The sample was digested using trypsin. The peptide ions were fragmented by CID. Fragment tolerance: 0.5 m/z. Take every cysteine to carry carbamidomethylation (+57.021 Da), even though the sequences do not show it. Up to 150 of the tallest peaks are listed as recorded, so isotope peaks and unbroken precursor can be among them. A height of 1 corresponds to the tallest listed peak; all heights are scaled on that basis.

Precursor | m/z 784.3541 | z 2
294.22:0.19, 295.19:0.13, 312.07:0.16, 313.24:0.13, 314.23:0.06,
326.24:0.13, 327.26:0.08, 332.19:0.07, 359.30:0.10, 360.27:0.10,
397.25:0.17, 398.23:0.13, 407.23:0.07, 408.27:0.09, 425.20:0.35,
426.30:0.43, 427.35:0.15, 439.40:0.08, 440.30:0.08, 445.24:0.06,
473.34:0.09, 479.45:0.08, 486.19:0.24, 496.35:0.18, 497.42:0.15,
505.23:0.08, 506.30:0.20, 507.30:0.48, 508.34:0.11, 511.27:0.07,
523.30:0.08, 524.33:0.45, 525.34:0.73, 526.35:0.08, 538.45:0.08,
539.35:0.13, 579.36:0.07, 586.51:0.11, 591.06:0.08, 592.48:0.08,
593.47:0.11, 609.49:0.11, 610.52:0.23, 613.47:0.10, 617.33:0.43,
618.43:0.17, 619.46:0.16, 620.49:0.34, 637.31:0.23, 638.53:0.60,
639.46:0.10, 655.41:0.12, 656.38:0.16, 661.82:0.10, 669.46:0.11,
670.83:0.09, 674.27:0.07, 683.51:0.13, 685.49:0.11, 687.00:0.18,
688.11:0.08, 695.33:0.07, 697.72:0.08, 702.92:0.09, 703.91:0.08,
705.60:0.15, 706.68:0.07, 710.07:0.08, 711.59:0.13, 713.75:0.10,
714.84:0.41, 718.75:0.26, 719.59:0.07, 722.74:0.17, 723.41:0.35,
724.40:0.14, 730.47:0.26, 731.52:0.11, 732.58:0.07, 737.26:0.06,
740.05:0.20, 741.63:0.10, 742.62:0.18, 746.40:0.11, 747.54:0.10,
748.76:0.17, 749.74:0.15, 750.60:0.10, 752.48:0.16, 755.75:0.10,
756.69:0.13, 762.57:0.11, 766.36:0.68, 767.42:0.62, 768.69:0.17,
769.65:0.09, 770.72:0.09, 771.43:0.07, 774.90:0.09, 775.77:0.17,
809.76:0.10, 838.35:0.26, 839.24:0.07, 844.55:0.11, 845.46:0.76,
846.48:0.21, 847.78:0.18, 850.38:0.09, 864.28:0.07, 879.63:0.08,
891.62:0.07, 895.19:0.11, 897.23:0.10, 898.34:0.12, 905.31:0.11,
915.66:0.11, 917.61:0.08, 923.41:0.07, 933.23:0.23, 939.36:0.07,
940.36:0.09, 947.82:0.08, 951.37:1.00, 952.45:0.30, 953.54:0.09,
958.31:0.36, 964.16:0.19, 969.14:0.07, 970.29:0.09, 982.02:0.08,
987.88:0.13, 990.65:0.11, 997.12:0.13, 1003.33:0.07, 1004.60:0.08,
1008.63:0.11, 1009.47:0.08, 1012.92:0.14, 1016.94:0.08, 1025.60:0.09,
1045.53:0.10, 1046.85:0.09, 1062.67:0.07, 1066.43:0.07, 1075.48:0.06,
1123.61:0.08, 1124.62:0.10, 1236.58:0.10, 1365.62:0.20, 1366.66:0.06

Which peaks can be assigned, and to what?
* 332.19 = y3 +EAL
* 445.24 = y4 +I
* 617.33 = y6 +GD
* 730.47 = y7 +L
* 845.46 = y8 +D
* 1045.53 = y10 +SI
* 408.27 = b3 +EYD
* 523.30 = b4 +D
* 723.41 = b6 +SI
* 838.35 = b7 +D
* 951.37 = b8 +L
* 1236.58 = b11 +GDI
* 1365.62 = b12 +E
* 505.23 = b4-18
* 695.33 = a6
* 923.41 = a8
* 618.43 = y6 iso1
* 724.40 = b6 iso1
* 731.52 = y7 iso1
* 839.24 = b7 iso1
* 846.48 = y8 iso1
* 952.45 = b8 iso1
* 1366.66 = b12 iso1

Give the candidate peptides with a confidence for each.
1. EYDDSIDLGDIEAL: near certain

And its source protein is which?
Zinc-dependent sulfurtransferase SufU (sufU, O32163), residues 103 to 116.

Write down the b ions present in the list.
b3, b4, b6, b7, b8, b11 and b12.

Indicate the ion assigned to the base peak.
Ion b8 is the peak at m/z 951.37: the first 8 residues (EYDDSIDL), charge 1+.

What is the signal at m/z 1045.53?
For m/z 1045.53, the assignment is y10: the last 10 residues (SIDLGDIEAL), charge 1+.